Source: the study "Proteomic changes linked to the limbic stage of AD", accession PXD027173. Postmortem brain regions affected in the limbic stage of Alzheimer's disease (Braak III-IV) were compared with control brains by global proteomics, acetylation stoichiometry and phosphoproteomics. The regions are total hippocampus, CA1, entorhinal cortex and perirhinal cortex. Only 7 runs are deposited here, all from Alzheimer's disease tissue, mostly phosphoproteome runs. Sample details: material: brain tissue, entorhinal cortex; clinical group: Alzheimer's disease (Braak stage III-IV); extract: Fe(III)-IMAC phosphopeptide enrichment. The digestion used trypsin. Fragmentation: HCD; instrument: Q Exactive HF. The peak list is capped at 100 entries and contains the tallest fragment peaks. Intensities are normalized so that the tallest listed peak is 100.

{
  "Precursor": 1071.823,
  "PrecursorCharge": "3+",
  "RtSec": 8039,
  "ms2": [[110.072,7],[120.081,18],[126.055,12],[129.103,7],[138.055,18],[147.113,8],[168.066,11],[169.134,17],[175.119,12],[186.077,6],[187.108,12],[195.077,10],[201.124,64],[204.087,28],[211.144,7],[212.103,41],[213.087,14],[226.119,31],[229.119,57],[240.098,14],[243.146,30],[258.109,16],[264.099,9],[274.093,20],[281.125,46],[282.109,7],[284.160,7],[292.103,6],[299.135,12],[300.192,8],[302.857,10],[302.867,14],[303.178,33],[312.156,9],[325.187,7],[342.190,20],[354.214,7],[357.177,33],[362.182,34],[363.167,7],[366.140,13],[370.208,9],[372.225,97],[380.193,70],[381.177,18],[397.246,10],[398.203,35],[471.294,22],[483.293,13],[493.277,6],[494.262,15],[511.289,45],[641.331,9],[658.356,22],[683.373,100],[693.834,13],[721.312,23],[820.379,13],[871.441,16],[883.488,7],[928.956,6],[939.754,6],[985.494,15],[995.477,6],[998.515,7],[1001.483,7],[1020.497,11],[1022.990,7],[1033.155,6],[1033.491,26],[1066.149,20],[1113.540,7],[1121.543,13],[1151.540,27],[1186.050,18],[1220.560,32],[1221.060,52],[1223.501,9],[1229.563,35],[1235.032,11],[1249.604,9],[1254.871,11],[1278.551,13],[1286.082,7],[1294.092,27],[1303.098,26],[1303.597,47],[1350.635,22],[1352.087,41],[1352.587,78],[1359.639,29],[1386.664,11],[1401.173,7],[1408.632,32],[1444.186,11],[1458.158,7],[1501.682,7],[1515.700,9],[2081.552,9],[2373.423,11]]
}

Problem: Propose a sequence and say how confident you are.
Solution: NPSVIFSS(ph)C(cam)GDLDLLEHQTSLVSSEDGAR (very strong)

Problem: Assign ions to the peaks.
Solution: imm(H) at 110.072, imm(F) at 120.081, y1 at 175.119, int. SV at 187.108, b2-NH3 at 195.077, int. SL at 201.124, b2 at 212.103, int. DL at 229.119, b3-H2O at 281.125, b3-NH3 at 282.109, int. PSV at 284.160, b3 at 299.135, int. SVI at 300.192, y3 at 303.178, a4 at 370.208, b4-H2O at 380.193, b4-NH3 at 381.177, int. PSVI at 397.246, b4 at 398.203, a5 at 483.293, b5-H2O at 493.277, b5-NH3 at 494.262, b5 at 511.289, b6-NH3 at 641.331, b6 at 658.356, y13++ at 693.834, y7 at 721.312, y8 at 820.379, y16++ at 871.441, y17++ at 928.956, y18++ at 985.494, y10 at 1020.497, p-NH3+++ at 1066.149, y11 at 1121.543, y21++ at 1151.540, y22-H3PO4++ at 1186.050, y23-H3PO4++ at 1229.563, y22++ at 1235.032, y12 at 1249.604, y23++ at 1278.551, y24-H3PO4++ at 1303.098, y24-H3PO4++ iso1 at 1303.597, y24++ at 1352.087, y24++ iso1 at 1352.587, y25-H3PO4++ at 1359.639, y13 at 1386.664, y25++ at 1408.632, y26++ at 1458.158, y27++ at 1501.682, y14 at 1515.700

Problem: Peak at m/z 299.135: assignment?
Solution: m/z: 299.135 | Ion: b3 | Description: the first 3 residues (NPS), charge 1+